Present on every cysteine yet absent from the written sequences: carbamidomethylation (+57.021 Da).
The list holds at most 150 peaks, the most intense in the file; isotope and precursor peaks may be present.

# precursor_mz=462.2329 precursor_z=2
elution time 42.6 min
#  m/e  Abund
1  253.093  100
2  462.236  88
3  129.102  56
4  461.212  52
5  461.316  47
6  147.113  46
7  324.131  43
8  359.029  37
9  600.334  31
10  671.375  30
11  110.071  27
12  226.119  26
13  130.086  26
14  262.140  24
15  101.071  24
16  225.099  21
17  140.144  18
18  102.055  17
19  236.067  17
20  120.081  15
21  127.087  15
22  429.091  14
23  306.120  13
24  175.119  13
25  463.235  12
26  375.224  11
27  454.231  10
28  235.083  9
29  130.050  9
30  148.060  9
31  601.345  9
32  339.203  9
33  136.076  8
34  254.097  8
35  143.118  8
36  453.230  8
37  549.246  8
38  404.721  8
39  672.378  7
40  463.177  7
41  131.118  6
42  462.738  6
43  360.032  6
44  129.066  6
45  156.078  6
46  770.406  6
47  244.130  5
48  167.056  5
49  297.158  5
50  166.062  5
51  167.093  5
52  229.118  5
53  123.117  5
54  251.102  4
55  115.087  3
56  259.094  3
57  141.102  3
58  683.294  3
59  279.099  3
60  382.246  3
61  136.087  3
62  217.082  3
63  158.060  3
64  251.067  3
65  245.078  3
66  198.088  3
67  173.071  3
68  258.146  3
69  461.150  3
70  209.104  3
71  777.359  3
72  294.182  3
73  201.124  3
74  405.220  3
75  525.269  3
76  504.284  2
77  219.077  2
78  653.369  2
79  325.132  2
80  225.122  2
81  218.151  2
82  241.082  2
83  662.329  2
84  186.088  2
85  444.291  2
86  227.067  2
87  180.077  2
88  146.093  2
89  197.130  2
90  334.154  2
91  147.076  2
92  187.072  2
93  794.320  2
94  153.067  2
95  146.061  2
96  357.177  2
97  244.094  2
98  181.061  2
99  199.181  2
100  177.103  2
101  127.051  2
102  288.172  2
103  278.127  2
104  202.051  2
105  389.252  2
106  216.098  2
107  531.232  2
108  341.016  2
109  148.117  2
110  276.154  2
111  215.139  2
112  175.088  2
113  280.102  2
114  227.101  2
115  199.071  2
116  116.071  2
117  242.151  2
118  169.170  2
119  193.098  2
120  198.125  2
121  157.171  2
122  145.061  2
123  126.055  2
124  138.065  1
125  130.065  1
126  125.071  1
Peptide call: DHAPQIDK
Certainty: 99%
Competing matches: n/a
PTMs: none
Chemical formula: C39H62N12O14
Calculated monoisotopic mass: 922.4508 Da
Matched intensity: 58%
Cleavages seen: 6 of 7
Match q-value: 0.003
Precursor neutral mass: 922.451 Da
Peptide ends: one end was not made by the enzyme
Labelled peaks: y1 (147.11), y2 (262.14), y3 (375.22), y5 (600.33), y6 (671.38), y7++ (404.72), b2 (253.09), b3 (324.13), b5 (549.25), b6 (662.33), b7 (777.36), y1-H2O (129.10), y1-NH3 (130.09), y2-H2O (244.13), y6-H2O (653.37), b2-H2O (235.08), b3-H2O (306.12), b5-H2O (531.23), a2 (225.10), prec-H2O++ (453.23), prec++ (462.24), internal PQ-CO (198.13), internal ID-CO (201.12), internal HA (209.10), internal PQ (226.12), internal ID (229.12), internal QI (242.15), internal APQ (297.16), internal PQI (339.20), internal QID (357.18), internal PQID (454.23), Imm-Q (101.07), Imm-H (110.07), y1 isotope (148.12), b2 isotope (254.10), b3 isotope (325.13), y7++ isotope (405.22), prec++ isotope (462.74), y6 isotope (672.38)

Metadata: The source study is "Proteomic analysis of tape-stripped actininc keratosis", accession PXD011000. Organism: Homo sapiens. Proteins were cut into peptides with trypsin. Tandem mass spectra were obtained on Q Exactive by means of HCD fragmentation.